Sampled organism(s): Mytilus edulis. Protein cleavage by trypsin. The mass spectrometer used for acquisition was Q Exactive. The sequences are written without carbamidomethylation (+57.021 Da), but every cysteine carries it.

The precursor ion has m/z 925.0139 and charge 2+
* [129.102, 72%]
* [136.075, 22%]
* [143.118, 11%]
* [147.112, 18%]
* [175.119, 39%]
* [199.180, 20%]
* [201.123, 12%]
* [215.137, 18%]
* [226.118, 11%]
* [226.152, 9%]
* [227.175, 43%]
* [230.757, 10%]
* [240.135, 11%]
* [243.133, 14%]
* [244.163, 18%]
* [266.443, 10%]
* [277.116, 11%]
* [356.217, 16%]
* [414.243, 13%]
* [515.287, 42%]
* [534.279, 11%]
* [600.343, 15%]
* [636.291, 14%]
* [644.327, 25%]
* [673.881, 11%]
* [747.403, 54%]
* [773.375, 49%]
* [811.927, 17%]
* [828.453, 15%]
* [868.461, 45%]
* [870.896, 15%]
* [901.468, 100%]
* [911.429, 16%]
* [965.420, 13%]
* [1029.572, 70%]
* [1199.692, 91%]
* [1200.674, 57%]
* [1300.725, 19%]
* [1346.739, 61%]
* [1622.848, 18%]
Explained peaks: 175.119 = y1; 414.243 = y4; 515.287 = y5; 644.327 = y6; 773.375 = y7; 901.468 = y8; 1029.572 = y9; 1199.692 = y11; 600.343 = y11^2; 1346.739 = y12; 673.881 = y12^2; 747.403 = y13^2; 1622.848 = y14; 811.927 = y14^2; 868.461 = y15^2; 227.175 = b2; 356.217 = b3; 199.180 = a2; 215.137 = internal-LE-CO; 240.135 = internal-PAA; 243.133 = internal-LE; 277.116 = internal-EF
Assignment: ILEFFGLKKEETPAAR [very high]
Formula: C86H137N21O24
Theoretical neutral mass: 1848.0145 Da
Precursor mass error: -0.7 ppm
Intensity explained: 69%
Bonds covered: 12 of 15
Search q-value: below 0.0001
Observed mass: 1848.013 Da
Order not shown by the fragments: G6-L7, P13-A15